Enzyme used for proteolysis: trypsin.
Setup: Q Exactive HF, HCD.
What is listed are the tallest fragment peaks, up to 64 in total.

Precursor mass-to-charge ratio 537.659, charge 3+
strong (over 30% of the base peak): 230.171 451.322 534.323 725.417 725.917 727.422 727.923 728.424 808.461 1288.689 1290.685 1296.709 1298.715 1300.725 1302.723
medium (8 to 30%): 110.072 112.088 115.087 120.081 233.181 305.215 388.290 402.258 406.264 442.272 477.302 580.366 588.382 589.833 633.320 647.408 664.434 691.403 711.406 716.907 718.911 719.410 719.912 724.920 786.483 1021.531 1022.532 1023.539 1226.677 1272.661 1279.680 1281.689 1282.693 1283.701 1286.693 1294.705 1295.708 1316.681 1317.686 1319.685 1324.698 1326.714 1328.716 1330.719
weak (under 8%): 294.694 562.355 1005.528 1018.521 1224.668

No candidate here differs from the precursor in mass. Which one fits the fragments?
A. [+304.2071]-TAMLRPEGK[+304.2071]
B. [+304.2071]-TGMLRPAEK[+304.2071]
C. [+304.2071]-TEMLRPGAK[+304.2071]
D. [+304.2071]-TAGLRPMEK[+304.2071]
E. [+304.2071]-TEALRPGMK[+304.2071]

D ([+304.2071]-TAGLRPMEK[+304.2071]). The number of matched b and y ions is 3 for A, 3 for B, 2 for C, 9 for D and 2 for E.

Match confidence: 99%
What each peak is:
imm R-NH3 112.09
intact tag 305.22
b5^2+ 402.26
b1 406.26
b6-NH3^2+ 442.27
y1 451.32
b2 477.30
b3 534.32
y2-H2O 562.36
y2 580.37
b4 647.41
y3 711.41
b5-NH3 786.48
y4 808.46